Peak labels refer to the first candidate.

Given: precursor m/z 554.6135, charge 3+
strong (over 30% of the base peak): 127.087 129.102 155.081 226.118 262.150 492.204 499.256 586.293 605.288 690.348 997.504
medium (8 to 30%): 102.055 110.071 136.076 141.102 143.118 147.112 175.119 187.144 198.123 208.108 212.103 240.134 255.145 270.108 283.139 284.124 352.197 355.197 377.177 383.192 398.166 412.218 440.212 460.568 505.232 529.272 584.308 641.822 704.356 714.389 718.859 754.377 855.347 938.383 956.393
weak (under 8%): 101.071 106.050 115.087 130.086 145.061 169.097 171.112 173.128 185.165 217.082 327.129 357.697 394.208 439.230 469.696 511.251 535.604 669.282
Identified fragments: 175.119 (y1 +R) | 529.272 (y5) | 586.293 (y6 +G) | 714.389 (y7 +K) | 357.697 (y7^2+) | 997.504 (y10 +PGE) | 499.256 (y10^2+) | 584.308 (y12^2+ +GI) | 641.822 (y13^2+ +N(deam)) | 690.348 (y14^2+ +P) | 718.859 (y15^2+ +G) | 754.377 (y16^2+ +A) | 535.604 (y17^3+ +P) | 155.081 (b2 +GP) | 226.118 (b3 +A) | 283.139 (b4 +G) | 208.108 (b3-18) | 127.087 (a2) | 198.123 (a3) | 255.145 (a4) | 141.102 (internal PA-28) | 143.118 (internal GI-28) | 169.097 (internal PA) | 171.112 (internal GI) | 270.108 (internal GPN(deam)) | 284.124 (internal PGE) | 327.129 (internal GPN(deam)G) | 383.192 (internal PN(deam)GI) | 412.218 (internal PGEK) | 102.055 (imm E)
Top hit: GPAGPN(deam)GIPGEKGPAGER
Estimated probability: 99%
Not ruled out: n/a
Mods: deamidation on N6 | Formula: C70H112N22O25 | Organism: Homo sapiens | Precursor neutral mass: 1660.819 Da | Order taken from the database: G7-I8, P9-E11, P14-E17

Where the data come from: Derived from Homo sapiens. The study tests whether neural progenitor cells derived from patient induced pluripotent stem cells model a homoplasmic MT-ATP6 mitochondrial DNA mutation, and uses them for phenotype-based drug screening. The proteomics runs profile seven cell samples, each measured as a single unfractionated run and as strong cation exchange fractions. Experimental condition: method: strong cation exchange fractionation; extract: strong cation exchange peptide fraction; fraction: SCX fraction 4. Proteolysis: trypsin. Method used for fragmentation: HCD.